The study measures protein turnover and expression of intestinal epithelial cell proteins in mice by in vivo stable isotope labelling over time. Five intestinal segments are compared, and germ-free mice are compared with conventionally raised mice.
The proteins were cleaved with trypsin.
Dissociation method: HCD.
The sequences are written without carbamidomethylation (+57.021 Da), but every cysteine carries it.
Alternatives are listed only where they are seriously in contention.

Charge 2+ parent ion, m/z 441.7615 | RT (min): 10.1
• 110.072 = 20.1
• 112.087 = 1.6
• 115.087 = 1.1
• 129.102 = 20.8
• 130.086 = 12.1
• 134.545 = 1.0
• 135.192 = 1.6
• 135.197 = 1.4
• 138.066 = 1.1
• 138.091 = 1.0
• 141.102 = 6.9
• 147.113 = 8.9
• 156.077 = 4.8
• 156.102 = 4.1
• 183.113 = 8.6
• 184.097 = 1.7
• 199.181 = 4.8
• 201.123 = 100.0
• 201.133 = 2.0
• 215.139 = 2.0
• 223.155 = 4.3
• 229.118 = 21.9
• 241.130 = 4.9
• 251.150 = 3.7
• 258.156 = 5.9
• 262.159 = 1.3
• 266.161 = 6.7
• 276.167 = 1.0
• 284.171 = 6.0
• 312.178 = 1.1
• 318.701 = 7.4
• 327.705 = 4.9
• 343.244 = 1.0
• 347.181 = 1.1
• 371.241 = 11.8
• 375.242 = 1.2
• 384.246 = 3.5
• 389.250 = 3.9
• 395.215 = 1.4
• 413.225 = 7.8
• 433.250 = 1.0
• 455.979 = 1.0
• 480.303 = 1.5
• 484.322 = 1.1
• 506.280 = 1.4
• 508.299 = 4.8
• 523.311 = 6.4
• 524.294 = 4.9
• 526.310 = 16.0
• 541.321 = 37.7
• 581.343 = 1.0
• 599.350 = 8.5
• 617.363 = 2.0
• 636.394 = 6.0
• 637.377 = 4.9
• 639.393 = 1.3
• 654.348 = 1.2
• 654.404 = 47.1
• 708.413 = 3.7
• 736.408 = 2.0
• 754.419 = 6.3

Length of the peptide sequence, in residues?
Length: 7 residues.

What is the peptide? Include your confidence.
1. DLLTRHK, probability 0.95

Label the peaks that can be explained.
y1 147.113, y2 284.171, y4 541.321, y5 654.404, y5++ 327.705, y6++ 384.246, b2 229.118, b5 599.350, b6 736.408, y1-H2O 129.102, y1-NH3 130.086, y2-H2O 266.161, y4-H2O 523.311, y4-NH3 524.294, y4-H2O++ 262.159, y5-H2O 636.394, y5-NH3 637.377, y5-H2O++ 318.701, y6-H2O++ 375.242, b5-H2O 581.343, a2 201.123, a6 708.413, prec-NH3++ 433.250, internal LT 215.139, internal TR 258.156, internal LTR 371.241, internal TRH 395.215, internal LLTR 484.322, internal LTRH 508.299, Imm-H 110.072, Imm-R-NH3 112.087

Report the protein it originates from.
Calcium-binding protein 39-like (Cab39l, Q9DB16), residues 189 to 195; the same sequence is also encoded elsewhere (other genes: 1).

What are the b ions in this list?
b2, b5 and b6.

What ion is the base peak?
Peak m/z 201.123 -> a2: the first 2 residues (DL), charge 1+, minus CO.